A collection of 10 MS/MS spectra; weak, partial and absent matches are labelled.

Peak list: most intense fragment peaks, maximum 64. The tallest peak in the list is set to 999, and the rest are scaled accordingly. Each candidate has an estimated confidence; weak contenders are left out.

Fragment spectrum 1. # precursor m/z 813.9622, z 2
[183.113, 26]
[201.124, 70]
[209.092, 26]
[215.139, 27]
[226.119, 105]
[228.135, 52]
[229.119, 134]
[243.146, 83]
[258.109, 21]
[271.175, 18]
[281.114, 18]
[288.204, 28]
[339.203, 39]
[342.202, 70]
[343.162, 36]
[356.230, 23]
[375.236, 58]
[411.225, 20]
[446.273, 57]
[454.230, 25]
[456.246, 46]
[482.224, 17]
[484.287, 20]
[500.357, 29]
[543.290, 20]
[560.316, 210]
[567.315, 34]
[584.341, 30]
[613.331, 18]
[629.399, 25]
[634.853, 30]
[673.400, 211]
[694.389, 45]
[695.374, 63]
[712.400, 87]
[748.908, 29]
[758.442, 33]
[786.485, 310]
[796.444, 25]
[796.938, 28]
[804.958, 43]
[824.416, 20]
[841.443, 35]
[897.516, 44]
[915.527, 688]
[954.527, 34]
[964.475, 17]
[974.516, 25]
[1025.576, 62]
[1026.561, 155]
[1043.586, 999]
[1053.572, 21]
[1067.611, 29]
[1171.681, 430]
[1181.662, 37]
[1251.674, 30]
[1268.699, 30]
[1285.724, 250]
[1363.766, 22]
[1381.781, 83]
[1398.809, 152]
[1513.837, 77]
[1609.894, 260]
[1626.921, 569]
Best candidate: LDLNKQELINASIR
Assignment confidence: very high, 99%
Other candidates: none
Precursor mass error: -0.1 ppm
Taxon: Saccharomyces cerevisiae
Measured neutral mass: 1625.910 Da
Explained peaks: [(288.20, "y2"), (375.24, "y3"), (446.27, "y4"), (560.32, "y5"), (673.40, "y6"), (786.49, "y7"), (915.53, "y8"), (1043.59, "y9"), (1171.68, "y10"), (1285.72, "y11"), (1398.81, "y12"), (1513.84, "y13"), (229.12, "b2"), (342.20, "b3"), (456.25, "b4"), (584.34, "b5"), (712.40, "b6"), (841.44, "b7"), (954.53, "b8"), (1067.61, "b9"), (1181.66, "b10"), (271.18, "y2-NH3"), (543.29, "y5-NH3"), (897.52, "y8-H2O"), (1025.58, "y9-H2O"), (1026.56, "y9-NH3"), (1268.70, "y11-NH3"), (634.85, "y11-NH3++"), (1381.78, "y12-NH3"), (748.91, "y13-NH3++"), (567.32, "b5-NH3"), (694.39, "b6-H2O"), (695.37, "b6-NH3"), (824.42, "b7-NH3"), (201.12, "a2"), (804.96, "precursor-H2O++"), (1626.92, "precursor"), (228.14, "LN internal"), (243.15, "NK internal"), (258.11, "QE internal"), (343.16, "DLN internal"), (356.23, "LNK internal"), (484.29, "LNKQ internal")]

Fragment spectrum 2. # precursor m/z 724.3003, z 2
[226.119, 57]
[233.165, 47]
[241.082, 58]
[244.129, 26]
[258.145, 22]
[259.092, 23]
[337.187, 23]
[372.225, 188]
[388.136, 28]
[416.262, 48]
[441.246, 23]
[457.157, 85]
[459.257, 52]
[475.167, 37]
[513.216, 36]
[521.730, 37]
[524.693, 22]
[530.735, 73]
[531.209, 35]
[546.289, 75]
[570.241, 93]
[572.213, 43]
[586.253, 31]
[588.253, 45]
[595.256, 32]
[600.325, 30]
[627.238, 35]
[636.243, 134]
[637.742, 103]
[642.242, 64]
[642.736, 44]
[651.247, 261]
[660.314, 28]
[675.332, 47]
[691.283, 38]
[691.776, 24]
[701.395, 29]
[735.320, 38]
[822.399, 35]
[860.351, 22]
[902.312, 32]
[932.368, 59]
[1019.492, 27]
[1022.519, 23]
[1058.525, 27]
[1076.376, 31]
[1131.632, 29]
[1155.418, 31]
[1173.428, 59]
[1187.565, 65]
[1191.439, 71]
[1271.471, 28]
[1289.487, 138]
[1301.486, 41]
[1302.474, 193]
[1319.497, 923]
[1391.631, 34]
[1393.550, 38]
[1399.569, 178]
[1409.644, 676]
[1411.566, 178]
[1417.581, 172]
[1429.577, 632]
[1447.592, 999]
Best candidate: S(ph)EESLFESSPQK
Assignment confidence: moderate, 70%
Other candidates: SEES(ph)LFESSPQK [very low, 15%]; other [very low, 15%]
Measured neutral mass: 1446.586 Da
Explained peaks (first sequence): [(372.23, "y3"), (459.26, "y4"), (546.29, "y5"), (675.33, "y6"), (822.40, "y7"), (1022.52, "y9"), (902.31, "b7"), (1076.38, "b9"), (1173.43, "b10"), (1301.49, "b11"), (258.15, "y2-NH3"), (441.25, "y4-H2O"), (1155.42, "b10-H2O"), (1447.59, "precursor")]

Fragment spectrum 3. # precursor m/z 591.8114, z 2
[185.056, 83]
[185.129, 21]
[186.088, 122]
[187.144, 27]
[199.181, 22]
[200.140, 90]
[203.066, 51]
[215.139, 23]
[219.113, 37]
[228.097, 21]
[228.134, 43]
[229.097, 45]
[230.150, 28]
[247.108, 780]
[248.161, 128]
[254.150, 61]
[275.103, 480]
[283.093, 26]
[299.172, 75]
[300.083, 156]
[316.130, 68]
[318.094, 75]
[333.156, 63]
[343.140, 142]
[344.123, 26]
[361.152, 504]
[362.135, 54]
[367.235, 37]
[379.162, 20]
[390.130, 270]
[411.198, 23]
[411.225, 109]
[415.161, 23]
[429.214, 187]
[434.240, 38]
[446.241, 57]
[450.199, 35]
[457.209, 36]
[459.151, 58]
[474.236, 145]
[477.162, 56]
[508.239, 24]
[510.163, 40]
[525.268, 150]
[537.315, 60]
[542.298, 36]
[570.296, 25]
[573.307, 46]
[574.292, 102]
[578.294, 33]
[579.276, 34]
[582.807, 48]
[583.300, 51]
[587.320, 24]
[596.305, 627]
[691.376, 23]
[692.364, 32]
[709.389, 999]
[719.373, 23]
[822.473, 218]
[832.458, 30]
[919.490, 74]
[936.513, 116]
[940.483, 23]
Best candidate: (fo)-FANILANYTK
Assignment confidence: moderate, 75%
Other candidates: other [very low, 25%]
Measured neutral mass: 1181.608 Da
Explained peaks: [(248.16, "y2"), (411.23, "y3"), (525.27, "y4"), (596.31, "y5"), (709.39, "y6"), (822.47, "y7"), (936.51, "y8"), (247.11, "b2"), (361.15, "b3"), (474.24, "b4"), (587.32, "b5"), (230.15, "y2-H2O"), (508.24, "y4-NH3"), (578.29, "y5-H2O"), (579.28, "y5-NH3"), (691.38, "y6-H2O"), (692.36, "y6-NH3"), (919.49, "y8-NH3"), (229.10, "b2-H2O"), (343.14, "b3-H2O"), (344.12, "b3-NH3"), (457.21, "b4-NH3"), (570.30, "b5-NH3"), (219.11, "a2"), (333.16, "a3"), (446.24, "a4"), (582.81, "precursor-H2O++"), (583.30, "precursor-NH3++"), (185.13, "LA internal"), (186.09, "AN internal"), (200.14, "NI-CO internal"), (228.13, "NI internal"), (299.17, "ANI internal"), (379.16, "NYT internal"), (450.20, "ANYT internal")]

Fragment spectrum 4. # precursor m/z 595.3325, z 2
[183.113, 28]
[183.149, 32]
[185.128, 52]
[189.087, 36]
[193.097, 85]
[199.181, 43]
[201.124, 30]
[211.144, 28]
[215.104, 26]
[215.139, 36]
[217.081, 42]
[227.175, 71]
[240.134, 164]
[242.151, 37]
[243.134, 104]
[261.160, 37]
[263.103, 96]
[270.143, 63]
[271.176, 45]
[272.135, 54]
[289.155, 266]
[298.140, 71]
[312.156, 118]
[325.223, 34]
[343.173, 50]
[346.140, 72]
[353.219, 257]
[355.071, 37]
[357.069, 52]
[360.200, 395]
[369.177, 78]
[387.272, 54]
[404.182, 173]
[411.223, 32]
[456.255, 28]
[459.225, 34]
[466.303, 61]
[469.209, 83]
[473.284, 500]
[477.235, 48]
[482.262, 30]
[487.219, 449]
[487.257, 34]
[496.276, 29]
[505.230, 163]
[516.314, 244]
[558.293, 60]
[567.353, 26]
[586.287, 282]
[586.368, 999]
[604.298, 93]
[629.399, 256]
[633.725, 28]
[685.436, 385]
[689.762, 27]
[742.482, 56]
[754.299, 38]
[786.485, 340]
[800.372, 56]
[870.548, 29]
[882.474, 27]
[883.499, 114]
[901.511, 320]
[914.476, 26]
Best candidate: (fo)-LFDTVLIANR
Assignment confidence: high, 90%
Other candidates: none
Precursor mass error: +0.1 ppm
Taxon: Saccharomyces cerevisiae
Measured neutral mass: 1188.650 Da
Explained peaks: [(360.20, "y3"), (473.28, "y4"), (586.37, "y5"), (685.44, "y6"), (786.49, "y7"), (289.16, "b2"), (404.18, "b3"), (505.23, "b4"), (604.30, "b5"), (901.51, "b8"), (272.14, "y2-NH3"), (343.17, "y3-NH3"), (456.26, "y4-NH3"), (487.22, "b4-H2O"), (586.29, "b5-H2O"), (883.50, "b8-H2O"), (261.16, "a2"), (477.24, "a4"), (183.11, "TV-H2O internal"), (185.13, "IA internal"), (189.09, "DT-CO internal"), (199.18, "LI-CO internal"), (201.12, "TV internal"), (217.08, "DT internal"), (227.18, "LI internal"), (263.10, "FD internal")]

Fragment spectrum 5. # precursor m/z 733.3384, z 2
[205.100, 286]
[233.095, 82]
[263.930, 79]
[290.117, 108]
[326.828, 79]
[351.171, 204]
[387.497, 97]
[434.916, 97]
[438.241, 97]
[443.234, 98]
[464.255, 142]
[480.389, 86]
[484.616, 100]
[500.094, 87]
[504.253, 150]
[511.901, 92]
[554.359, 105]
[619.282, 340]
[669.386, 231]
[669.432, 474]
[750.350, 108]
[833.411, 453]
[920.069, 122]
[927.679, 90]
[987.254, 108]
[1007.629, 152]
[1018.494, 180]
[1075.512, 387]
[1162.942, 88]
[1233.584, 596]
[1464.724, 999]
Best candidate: TMGTGGQTIDNGTGR
Assignment confidence: very high, 99%
Other candidates: none
Precursor mass error: -0.3 ppm
Taxon: Saccharomyces cerevisiae
Measured neutral mass: 1464.662 Da
Explained peaks: [(504.25, "y5"), (619.28, "y6"), (833.41, "y8"), (1018.49, "y10"), (1075.51, "y11"), (1233.58, "y13"), (233.10, "b2"), (290.12, "b3"), (205.10, "a2")]

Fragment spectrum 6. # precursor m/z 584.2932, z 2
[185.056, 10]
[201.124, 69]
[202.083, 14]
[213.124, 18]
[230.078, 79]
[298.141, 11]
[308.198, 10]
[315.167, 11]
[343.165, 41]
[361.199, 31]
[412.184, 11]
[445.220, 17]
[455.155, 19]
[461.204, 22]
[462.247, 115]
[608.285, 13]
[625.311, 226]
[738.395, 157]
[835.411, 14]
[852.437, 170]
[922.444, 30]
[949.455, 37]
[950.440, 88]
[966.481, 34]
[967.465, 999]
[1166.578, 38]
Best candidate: SIN(deam)NLYTWR
Assignment confidence: high, 95%
Other candidates: none
Precursor mass error: -0.2 ppm
Taxon: Saccharomyces cerevisiae
Measured neutral mass: 1166.572 Da
Explained peaks: [(361.20, "y2"), (462.25, "y3"), (625.31, "y4"), (738.40, "y5"), (852.44, "y6"), (967.47, "y7"), (201.12, "b2"), (445.22, "y3-NH3"), (608.29, "y4-NH3"), (835.41, "y6-NH3"), (949.46, "y7-H2O"), (950.44, "y7-NH3"), (298.14, "b3-H2O"), (412.18, "b4-H2O"), (202.08, "N(deam)N-CO internal"), (230.08, "N(deam)N internal"), (343.17, "IN(deam)N internal")]

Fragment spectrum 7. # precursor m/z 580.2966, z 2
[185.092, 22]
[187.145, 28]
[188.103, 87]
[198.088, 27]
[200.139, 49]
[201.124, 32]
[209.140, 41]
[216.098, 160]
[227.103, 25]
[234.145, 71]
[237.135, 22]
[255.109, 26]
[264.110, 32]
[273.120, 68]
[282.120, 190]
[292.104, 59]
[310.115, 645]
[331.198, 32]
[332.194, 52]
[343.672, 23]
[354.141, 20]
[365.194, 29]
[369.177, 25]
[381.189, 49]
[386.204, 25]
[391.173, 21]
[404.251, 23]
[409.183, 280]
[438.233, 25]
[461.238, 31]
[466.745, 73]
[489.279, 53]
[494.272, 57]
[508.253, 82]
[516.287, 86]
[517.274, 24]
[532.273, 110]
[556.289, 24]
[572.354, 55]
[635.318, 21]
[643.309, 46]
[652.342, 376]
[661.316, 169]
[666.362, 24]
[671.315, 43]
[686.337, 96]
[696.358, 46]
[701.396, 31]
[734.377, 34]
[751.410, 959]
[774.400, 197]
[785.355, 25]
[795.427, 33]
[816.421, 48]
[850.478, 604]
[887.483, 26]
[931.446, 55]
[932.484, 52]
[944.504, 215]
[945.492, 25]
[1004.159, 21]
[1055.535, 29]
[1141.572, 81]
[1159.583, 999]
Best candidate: GS(fo)HVVYNSIR
Assignment confidence: low, 40%
Other candidates: (fo)-GSHVVYNSIR [low, 40%]; other [very low, 20%]
Measured neutral mass: 1158.579 Da
Explained peaks (first sequence): [(489.28, "y4"), (652.34, "y5"), (751.41, "y6"), (850.48, "y7"), (494.27, "y8++"), (310.12, "b3"), (409.18, "b4"), (508.25, "b5"), (671.32, "b6"), (785.36, "b7"), (635.32, "y5-NH3"), (734.38, "y6-NH3"), (292.10, "b3-H2O"), (391.17, "b4-H2O"), (282.12, "a3"), (381.19, "a4"), (1159.58, "precursor"), (201.12, "SI internal"), (209.14, "HV-CO internal"), (237.14, "HV internal")]

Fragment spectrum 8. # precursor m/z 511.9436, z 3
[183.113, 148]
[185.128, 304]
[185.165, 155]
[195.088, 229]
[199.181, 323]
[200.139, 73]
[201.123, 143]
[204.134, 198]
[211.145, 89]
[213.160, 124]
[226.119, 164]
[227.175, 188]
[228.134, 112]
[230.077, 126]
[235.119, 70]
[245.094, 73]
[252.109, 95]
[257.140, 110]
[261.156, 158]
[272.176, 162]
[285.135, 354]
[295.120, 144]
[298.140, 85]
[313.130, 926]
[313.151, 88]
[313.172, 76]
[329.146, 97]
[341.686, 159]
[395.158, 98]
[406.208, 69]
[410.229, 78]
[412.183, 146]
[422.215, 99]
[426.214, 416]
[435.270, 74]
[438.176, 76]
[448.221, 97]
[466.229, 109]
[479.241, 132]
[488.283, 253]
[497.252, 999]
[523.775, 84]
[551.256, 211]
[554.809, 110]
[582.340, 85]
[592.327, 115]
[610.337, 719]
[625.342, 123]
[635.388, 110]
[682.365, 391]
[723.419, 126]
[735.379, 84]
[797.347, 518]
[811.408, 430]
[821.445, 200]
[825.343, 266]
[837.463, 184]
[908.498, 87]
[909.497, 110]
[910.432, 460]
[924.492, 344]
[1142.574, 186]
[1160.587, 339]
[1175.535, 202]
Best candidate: (fo)-FHLAILEGHNINK
Assignment confidence: moderate, 80%
Other candidates: other [very low, 20%]
Measured neutral mass: 1532.809 Da
Explained peaks: [(261.16, "y2"), (488.28, "y4"), (625.34, "y5"), (313.17, "y5++"), (682.37, "y6"), (341.69, "y6++"), (811.41, "y7"), (406.21, "y7++"), (924.49, "y8"), (554.81, "y10++"), (313.13, "b2"), (426.21, "b3"), (497.25, "b4"), (610.34, "b5"), (723.42, "b6"), (523.78, "b9++"), (1160.59, "b10"), (295.12, "b2-H2O"), (479.24, "b4-H2O"), (592.33, "b5-H2O"), (1142.57, "b10-H2O"), (285.14, "a2"), (582.34, "a5"), (185.13, "LA internal"), (195.09, "GH internal"), (199.18, "IL-CO internal"), (200.14, "NI-CO internal"), (227.18, "IL internal"), (228.13, "NI internal"), (252.11, "HN internal"), (422.22, "GHNI internal"), (435.27, "HLAI internal"), (438.18, "EGHN internal")]

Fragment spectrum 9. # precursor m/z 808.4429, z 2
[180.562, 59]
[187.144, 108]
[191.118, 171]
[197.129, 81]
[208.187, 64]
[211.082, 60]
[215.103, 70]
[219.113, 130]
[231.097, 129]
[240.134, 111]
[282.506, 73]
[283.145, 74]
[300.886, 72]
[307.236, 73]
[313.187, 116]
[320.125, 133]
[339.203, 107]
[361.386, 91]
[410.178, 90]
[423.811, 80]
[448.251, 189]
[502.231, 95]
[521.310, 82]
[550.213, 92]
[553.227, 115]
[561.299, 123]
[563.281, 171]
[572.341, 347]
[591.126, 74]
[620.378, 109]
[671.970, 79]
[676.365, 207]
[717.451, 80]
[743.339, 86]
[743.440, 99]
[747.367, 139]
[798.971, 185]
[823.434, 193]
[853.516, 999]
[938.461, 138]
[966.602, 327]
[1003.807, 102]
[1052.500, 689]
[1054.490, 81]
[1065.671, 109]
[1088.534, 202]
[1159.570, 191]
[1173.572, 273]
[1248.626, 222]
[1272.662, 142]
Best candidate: TEDGFVIPALPAAVSK as its M+1 isotope
Assignment confidence: high, 90%
Other candidates: none
Taxon: Saccharomyces cerevisiae
Measured neutral mass: 1614.871 Da (M+1 peak)
Explained peaks: [(572.34, "y6"), (853.52, "y9"), (966.60, "y10"), (1065.67, "y11"), (231.10, "b2"), (550.21, "b5"), (240.13, "PAA internal"), (320.13, "DGF internal"), (339.20, "PAAV internal"), (521.31, "PALPAA internal")]

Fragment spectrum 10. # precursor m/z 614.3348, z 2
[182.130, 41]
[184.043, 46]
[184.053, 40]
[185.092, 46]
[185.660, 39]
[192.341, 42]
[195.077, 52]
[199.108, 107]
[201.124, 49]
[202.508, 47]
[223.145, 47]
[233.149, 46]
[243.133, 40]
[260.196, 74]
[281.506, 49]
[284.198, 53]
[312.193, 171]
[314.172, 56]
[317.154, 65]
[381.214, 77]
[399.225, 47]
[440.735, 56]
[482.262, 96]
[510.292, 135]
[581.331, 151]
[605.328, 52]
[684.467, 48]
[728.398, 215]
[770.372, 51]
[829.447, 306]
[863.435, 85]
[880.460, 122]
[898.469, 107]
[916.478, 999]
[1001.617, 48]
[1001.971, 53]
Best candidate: (fo)-GLLSTFASYLK
Assignment confidence: high, 90%
Other candidates: none
Precursor mass error: +0.3 ppm
Taxon: Saccharomyces cerevisiae
Measured neutral mass: 1226.655 Da
Explained peaks: [(260.20, "y2"), (510.29, "y4"), (581.33, "y5"), (728.40, "y6"), (829.45, "y7"), (916.48, "y8"), (199.11, "b2"), (312.19, "b3"), (399.23, "b4"), (898.47, "y8-H2O"), (381.21, "b4-H2O"), (482.26, "b5-H2O"), (284.20, "a3"), (605.33, "precursor-H2O++"), (201.12, "LS internal")]

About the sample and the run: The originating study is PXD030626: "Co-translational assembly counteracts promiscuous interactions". Sample origin: Saccharomyces cerevisiae. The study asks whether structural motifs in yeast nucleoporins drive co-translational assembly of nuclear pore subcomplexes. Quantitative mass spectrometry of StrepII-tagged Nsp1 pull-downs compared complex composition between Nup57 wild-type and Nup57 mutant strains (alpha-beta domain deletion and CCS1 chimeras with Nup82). The protease used was trypsin. The instrument used was Orbitrap Fusion Lumos. Multiply charged fragments may be listed at their singly charged m/z, since the data were charge-deconvoluted.